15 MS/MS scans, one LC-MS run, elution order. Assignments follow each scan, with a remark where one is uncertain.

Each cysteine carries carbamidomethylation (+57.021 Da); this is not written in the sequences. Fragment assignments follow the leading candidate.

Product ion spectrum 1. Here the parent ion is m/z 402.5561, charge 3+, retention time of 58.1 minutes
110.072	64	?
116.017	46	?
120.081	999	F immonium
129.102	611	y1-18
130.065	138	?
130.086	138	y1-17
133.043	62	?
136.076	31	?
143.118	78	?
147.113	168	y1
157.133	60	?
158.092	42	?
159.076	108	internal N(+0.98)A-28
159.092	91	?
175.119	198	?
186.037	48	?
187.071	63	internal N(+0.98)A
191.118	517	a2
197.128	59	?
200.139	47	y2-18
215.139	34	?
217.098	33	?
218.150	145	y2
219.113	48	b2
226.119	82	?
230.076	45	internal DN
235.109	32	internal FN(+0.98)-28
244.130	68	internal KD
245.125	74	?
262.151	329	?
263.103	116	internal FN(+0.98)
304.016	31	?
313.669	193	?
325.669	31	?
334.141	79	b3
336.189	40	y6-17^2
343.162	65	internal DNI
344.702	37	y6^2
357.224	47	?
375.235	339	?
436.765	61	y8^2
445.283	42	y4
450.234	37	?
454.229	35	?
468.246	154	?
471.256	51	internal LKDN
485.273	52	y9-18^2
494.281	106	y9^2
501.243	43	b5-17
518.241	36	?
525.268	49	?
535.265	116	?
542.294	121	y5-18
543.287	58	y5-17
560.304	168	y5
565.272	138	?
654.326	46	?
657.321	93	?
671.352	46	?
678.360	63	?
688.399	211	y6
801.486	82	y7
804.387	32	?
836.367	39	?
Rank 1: AFN(+0.98)ALKDNIAK, probability 0.99
Elemental formula: C54H88N14O17

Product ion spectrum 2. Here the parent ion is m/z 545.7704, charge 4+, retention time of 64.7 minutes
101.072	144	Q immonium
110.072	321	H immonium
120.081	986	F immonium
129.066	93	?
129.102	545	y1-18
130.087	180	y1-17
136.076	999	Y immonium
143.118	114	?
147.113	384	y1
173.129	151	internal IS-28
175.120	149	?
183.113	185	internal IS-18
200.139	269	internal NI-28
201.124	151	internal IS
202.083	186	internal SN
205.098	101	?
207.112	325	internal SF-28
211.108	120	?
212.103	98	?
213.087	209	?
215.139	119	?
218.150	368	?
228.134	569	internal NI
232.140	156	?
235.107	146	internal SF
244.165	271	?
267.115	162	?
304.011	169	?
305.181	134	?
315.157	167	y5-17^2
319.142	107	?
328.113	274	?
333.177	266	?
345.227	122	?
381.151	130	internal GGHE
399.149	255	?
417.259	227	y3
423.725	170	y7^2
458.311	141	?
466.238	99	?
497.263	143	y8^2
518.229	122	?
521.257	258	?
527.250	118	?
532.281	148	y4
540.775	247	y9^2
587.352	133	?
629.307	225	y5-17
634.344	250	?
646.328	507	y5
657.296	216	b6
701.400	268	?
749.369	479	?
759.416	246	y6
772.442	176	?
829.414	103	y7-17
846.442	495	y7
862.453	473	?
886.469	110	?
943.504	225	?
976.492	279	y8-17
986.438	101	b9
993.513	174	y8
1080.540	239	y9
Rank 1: YGGHEIQSNISFSINDNRK at M+1, probability 0.99
Elemental formula: C93H143N29O32

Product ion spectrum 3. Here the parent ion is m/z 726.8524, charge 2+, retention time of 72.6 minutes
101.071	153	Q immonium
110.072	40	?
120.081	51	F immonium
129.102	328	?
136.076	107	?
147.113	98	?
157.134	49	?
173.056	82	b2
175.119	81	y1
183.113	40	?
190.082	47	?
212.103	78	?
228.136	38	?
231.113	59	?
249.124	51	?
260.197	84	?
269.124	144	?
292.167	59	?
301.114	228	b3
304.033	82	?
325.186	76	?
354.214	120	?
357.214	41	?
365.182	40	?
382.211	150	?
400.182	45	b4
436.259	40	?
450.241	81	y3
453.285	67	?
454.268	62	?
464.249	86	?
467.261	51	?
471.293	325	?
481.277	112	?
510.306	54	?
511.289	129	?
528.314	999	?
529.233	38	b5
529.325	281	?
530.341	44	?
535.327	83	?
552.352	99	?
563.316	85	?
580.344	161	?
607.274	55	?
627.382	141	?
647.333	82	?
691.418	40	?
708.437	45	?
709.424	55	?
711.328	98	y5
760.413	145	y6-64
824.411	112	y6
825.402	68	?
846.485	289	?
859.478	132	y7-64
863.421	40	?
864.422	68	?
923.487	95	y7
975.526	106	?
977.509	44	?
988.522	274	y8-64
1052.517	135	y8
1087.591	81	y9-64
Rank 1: GDQVEVINM(+15.99)QFR at M+1, probability 0.90
Elemental formula: C61H98N18O21S

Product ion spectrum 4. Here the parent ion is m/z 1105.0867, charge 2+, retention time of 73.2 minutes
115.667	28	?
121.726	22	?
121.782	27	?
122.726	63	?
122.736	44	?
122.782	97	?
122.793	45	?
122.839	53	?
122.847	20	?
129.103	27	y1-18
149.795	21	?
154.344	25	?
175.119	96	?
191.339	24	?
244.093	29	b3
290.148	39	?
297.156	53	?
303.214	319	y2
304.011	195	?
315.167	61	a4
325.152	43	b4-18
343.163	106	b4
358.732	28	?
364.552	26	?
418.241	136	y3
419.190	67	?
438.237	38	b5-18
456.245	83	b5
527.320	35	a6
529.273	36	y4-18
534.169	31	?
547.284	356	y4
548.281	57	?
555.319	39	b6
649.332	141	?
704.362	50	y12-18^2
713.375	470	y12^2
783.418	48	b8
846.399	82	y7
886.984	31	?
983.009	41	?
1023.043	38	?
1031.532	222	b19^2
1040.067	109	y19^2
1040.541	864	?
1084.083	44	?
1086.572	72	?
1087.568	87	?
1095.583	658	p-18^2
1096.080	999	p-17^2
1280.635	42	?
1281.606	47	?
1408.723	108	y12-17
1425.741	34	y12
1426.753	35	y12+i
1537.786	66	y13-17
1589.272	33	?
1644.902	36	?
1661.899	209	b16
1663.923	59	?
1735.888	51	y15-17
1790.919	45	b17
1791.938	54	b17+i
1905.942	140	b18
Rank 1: EGGVIVVEPNLVRPSDEDRK at M+1, probability 0.99
Elemental formula: C94H158N28O33

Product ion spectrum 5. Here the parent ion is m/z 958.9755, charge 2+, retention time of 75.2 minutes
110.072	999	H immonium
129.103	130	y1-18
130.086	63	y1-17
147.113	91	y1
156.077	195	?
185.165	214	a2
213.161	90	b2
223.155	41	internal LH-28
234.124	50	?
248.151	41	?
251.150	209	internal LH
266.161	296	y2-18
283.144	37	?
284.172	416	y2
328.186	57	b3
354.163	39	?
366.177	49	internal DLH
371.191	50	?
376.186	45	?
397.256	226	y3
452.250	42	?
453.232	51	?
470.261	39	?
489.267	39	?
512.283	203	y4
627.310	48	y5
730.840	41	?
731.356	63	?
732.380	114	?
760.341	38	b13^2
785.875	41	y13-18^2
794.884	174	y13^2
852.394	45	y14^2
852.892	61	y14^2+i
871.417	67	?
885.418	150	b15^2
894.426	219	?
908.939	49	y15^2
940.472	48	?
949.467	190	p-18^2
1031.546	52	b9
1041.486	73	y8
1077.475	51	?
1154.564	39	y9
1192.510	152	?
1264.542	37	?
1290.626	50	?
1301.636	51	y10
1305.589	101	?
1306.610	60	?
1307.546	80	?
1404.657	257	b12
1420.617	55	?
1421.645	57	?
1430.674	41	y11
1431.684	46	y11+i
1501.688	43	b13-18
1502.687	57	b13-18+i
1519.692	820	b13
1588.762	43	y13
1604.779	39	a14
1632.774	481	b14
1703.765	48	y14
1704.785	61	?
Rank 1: VLDSAEFIREEDDLHK at M+1, probability 0.99
Elemental formula: C83H130N22O30

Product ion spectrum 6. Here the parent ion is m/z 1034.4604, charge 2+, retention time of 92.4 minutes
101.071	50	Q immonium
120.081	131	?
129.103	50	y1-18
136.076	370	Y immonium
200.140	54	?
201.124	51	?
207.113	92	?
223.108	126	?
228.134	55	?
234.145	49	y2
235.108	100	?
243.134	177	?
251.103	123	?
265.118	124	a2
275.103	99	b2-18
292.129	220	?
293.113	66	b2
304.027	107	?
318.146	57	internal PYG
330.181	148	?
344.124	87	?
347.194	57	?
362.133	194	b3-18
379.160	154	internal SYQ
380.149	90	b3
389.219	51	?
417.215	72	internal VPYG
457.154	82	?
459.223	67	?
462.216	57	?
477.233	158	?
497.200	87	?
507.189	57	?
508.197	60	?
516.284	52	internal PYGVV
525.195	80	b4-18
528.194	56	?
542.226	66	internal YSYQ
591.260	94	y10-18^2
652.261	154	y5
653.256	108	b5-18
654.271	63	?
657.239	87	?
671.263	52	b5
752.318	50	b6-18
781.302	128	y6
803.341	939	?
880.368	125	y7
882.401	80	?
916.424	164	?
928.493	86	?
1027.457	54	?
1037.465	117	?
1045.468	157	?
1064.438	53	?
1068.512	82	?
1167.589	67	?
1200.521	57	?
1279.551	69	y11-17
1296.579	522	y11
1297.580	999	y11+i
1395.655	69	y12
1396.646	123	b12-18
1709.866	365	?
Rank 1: EYSYQVPYGVVECEESK at M+2, probability 0.99
Elemental formula: C91H132N20O33S

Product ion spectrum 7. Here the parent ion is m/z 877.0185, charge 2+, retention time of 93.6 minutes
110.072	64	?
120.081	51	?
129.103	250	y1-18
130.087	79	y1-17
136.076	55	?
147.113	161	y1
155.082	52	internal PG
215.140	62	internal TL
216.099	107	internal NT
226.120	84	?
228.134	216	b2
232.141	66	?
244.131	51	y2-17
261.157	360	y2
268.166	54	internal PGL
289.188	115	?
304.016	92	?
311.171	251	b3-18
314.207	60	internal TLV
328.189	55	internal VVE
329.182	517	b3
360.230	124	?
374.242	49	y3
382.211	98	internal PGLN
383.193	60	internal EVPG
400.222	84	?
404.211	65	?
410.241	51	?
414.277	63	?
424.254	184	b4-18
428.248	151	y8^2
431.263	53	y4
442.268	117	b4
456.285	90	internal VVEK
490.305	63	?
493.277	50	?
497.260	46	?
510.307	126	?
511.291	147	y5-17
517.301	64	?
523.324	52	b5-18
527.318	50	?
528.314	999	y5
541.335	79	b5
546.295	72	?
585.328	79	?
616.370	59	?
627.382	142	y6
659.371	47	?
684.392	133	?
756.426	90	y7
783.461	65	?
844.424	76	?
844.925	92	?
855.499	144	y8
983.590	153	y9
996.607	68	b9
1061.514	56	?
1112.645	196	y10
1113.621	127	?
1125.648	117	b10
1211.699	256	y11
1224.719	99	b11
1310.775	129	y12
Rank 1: INTLVVEKVEVPGLNK at M+1, probability 0.99
Elemental formula: C79H138N20O24

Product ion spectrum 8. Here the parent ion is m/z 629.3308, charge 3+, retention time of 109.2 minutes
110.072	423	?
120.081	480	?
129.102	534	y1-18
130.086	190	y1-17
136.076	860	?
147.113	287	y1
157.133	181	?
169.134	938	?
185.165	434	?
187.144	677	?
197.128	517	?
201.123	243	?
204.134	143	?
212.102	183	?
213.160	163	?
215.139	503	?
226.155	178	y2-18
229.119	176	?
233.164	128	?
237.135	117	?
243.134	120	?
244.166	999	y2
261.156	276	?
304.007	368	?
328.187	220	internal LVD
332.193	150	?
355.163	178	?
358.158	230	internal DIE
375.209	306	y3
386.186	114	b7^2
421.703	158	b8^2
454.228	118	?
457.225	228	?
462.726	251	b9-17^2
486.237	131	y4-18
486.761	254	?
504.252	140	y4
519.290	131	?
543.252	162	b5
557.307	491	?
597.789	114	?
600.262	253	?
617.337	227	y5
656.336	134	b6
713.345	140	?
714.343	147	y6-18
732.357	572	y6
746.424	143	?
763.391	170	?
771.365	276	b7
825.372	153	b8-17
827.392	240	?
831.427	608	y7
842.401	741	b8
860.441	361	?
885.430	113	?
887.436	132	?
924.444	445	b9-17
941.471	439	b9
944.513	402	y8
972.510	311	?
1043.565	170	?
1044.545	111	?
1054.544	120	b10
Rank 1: NGDKQLDAVLVDIEMPK at M+1, probability 0.99
Elemental formula: C81H137N21O28S

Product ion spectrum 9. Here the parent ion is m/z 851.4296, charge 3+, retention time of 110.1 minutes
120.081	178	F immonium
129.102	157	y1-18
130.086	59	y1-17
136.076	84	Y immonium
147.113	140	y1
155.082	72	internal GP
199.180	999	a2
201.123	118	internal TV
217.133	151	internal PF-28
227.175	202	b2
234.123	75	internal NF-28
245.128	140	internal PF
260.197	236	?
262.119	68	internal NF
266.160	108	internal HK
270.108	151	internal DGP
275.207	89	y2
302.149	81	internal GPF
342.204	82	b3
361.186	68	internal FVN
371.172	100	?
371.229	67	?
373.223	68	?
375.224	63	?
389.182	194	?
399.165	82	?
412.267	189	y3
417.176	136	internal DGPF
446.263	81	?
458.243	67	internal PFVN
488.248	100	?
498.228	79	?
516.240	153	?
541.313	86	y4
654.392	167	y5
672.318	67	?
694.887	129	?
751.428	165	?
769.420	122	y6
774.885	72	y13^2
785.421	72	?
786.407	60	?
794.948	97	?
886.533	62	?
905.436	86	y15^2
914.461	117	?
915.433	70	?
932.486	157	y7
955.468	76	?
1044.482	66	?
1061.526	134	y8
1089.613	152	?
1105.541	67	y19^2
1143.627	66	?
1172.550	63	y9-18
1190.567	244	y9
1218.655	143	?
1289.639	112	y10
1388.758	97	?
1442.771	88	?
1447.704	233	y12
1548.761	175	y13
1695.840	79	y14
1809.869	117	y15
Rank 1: IIDGPFVNFTGTVEEYDLEHKK at M+1, probability 0.99
Elemental formula: C117H175N27O37

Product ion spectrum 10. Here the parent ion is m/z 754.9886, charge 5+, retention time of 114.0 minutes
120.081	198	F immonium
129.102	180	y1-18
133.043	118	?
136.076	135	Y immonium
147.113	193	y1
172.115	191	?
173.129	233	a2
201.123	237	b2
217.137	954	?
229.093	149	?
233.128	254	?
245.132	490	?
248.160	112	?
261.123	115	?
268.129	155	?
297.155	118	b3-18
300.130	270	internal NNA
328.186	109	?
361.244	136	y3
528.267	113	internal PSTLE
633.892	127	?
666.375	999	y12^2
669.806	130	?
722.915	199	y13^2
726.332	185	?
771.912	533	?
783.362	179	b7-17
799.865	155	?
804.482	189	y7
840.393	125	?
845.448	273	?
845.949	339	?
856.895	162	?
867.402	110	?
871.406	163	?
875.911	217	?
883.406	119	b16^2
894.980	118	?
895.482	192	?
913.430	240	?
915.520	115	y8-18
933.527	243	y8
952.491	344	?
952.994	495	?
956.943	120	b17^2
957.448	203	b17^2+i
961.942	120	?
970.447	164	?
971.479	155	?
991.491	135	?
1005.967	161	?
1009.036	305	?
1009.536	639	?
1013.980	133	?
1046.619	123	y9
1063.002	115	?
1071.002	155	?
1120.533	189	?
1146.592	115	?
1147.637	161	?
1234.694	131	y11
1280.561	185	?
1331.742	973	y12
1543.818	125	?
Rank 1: ISNPYPQSHSTSHTLDFINNALPSTLESLKDTIK at M+2, probability 0.75; or ISNPYPQSHSTSHTLDFIN(+0.98)NALPSTLESLKDTIK at M+1, probability 0.10; or none of these, probability 0.15
A deamidated peptide is hard to tell from a heavier isotope of the unmodified one.

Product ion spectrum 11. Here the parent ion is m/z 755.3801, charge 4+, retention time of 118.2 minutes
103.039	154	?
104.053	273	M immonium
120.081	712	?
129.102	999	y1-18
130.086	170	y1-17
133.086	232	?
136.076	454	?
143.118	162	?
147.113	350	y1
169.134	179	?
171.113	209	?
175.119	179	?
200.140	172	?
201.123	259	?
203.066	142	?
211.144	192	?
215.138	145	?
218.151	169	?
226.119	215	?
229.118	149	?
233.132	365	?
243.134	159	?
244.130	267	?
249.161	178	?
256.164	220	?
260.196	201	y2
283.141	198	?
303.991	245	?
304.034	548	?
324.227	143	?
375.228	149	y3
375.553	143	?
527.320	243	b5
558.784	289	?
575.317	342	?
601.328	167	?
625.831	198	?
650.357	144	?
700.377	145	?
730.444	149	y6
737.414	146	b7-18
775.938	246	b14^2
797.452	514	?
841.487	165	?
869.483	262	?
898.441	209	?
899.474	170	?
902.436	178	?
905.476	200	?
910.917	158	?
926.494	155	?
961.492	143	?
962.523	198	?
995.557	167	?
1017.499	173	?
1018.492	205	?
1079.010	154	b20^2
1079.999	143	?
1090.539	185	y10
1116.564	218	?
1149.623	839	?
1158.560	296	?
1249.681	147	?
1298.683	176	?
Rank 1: AIDKVIDANIRPMLMMDGGDMEILDIK at M+1, probability 0.65; or AIDKVIDAN(+0.98)IRPMLMMDGGDMEILDIK, probability 0.25
A deamidated peptide is hard to tell from a heavier isotope of the unmodified one.

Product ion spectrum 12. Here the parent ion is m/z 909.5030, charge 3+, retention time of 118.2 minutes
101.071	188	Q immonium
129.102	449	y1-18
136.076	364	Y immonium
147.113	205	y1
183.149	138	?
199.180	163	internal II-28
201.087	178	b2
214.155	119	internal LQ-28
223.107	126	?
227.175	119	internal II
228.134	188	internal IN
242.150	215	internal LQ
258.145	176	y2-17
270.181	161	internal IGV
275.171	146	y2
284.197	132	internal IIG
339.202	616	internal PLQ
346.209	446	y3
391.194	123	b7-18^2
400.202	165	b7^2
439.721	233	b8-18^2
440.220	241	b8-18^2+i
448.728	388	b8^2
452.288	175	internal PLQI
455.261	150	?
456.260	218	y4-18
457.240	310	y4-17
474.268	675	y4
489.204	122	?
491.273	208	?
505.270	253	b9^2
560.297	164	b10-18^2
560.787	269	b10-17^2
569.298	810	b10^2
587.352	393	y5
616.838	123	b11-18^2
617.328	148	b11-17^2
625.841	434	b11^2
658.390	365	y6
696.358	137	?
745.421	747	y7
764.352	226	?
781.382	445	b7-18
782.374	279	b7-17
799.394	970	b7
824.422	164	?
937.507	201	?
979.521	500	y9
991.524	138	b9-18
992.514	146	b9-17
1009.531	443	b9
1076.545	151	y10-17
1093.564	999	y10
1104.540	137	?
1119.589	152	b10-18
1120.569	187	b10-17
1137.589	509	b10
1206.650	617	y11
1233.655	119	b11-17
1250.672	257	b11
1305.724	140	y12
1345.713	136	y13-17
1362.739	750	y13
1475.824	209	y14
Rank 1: EALKENNPLQIIGVINAYSAIQAQK at M+1, probability 0.99
Elemental formula: C121H201N33O38

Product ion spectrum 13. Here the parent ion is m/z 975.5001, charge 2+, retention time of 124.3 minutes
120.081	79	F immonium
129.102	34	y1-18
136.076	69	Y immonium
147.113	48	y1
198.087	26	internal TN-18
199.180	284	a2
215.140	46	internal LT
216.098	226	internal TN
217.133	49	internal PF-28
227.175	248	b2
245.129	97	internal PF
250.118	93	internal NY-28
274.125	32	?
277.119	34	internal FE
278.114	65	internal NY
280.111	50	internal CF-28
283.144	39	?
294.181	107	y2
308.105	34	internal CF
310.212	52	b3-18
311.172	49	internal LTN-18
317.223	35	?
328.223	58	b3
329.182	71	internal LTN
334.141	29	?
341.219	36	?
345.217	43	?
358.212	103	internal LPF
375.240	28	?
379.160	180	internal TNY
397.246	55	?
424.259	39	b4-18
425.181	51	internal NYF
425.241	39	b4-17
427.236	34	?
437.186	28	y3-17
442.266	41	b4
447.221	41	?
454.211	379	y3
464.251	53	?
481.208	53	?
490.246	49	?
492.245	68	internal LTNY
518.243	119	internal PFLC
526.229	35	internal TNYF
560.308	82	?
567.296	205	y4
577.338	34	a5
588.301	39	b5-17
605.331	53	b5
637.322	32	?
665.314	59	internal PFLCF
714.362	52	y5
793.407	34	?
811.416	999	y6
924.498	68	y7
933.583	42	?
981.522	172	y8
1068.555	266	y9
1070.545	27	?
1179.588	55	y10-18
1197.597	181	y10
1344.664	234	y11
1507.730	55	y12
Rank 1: ILTNYFESGLPFLCFK at M+1, probability 0.99
Elemental formula: C94H137N19O24S

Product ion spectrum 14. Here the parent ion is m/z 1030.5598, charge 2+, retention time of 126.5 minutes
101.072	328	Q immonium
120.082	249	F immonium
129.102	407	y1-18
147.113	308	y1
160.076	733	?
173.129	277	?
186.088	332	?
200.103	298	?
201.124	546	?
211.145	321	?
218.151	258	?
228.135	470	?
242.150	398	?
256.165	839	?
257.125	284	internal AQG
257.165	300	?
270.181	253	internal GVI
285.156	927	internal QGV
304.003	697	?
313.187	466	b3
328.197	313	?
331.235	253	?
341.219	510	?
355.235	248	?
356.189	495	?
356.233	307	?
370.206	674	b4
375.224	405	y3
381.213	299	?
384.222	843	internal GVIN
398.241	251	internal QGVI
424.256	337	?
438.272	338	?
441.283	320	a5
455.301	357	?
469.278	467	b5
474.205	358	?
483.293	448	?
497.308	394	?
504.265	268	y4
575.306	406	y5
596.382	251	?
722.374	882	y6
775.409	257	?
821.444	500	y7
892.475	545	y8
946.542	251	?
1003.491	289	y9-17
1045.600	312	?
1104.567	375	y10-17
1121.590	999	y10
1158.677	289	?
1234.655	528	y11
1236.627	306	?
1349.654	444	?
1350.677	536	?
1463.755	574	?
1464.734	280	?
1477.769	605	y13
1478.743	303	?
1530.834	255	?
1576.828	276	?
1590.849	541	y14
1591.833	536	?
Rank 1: IAQGVINEITQAVFAEVEK at M+1, probability 0.98
Elemental formula: C92H151N23O30

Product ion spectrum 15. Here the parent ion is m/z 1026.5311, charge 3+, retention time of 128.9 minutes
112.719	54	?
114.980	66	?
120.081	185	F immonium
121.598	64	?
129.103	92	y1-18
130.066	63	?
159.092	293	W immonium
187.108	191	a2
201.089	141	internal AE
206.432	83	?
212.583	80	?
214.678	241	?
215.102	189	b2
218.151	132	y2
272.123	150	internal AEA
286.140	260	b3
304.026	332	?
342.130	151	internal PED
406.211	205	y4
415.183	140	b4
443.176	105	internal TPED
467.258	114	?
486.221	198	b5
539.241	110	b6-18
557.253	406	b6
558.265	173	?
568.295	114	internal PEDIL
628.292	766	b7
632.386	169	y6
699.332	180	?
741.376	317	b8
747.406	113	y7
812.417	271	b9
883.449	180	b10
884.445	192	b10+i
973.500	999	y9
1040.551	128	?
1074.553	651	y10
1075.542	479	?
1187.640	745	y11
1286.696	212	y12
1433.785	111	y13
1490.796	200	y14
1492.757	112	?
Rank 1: DVAEAAAIAAQTISSWGFVITPEDILGMAK at M+2, probability 0.99
Elemental formula: C138H219N33O44S

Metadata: The sample is from Helicobacter cinaedi CCUG 18818 = ATCC BAA-847. Sample details: strain: ATCC BAA-847. The peptides come from proteins digested with trypsin. Data acquired on Q Exactive HF.